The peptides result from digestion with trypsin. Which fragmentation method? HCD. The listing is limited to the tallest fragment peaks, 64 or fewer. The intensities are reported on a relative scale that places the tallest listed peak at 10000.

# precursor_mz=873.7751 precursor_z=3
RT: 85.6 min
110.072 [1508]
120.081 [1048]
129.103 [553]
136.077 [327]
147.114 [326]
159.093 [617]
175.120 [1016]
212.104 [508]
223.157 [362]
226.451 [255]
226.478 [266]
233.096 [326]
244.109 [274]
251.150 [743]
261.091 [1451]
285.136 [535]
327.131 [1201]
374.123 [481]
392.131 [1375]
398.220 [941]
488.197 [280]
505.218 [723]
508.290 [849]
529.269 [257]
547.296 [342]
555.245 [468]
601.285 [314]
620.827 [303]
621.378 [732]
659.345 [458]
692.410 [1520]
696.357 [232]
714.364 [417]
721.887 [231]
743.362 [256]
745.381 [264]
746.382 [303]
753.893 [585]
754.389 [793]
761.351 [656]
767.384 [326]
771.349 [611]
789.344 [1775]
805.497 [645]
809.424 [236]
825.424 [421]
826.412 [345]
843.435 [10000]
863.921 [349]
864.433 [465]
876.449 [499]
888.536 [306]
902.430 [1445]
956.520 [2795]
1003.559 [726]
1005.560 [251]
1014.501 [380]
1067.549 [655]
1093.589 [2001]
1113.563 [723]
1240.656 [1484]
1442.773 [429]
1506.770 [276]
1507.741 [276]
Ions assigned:
y1 +R: 175.120
y4 +SFV: 508.290
y5 +L: 621.378
y6 +A: 692.410
y7 +I: 805.497
y9 +DM[+15.9949]: 1067.549
y13: 1506.770
y13^2: 753.893
b4: 488.197
b5 +I: 601.285
b6 +L: 714.364
b9 +GWG: 1014.501
b10 +V: 1113.563
y8-CH4SO: 888.536
y9-CH4SO: 1003.559
y13-CH4SO: 1442.773
y13-CH4SO^2: 721.887
y13-NH3^2: 745.381
b6-H2O: 696.357
internal PND: 327.131
internal PNDID: 555.245
immonium F: 120.081
immonium W: 159.093
y13^2 M+1: 754.389
Proposed peptides:
#1 DKEDILGWGVPNDIDM[+15.9949]IALSFVR 0.99
Elemental formula: C117H183N29O37S
Calculated monoisotopic mass: 2618.3050 Da
Matched intensity: 29%
Bonds covered: 11 of 22
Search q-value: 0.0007